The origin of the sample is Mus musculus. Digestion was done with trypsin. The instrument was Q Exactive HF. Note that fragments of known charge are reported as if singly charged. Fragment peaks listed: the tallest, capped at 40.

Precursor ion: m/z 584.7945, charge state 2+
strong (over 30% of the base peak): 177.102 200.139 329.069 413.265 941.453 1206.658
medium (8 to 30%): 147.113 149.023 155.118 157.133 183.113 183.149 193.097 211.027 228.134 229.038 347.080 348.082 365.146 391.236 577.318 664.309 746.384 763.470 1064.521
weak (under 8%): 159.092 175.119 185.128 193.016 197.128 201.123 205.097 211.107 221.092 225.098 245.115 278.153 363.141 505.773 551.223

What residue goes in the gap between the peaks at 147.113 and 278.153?
Spacing 131.040 -> methionine (M), residue mass 131.040.

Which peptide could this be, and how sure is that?
NLSNYWLMK
Confidence in the match: 99%

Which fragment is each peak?
  147.113 y1
  159.092 imm(W)
  200.139 a2
  211.107 b2-NH3
  228.134 b2
  278.153 y2
  365.146 internal-SNY
  391.236 y3
  551.223 internal-SNYW
  577.318 y4
  941.453 y7

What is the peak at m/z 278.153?
m/z: 278.153 | Ion: y2 | Description: the last 2 residues (MK), charge 1+

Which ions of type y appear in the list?
y1, y2, y3, y4 and y7.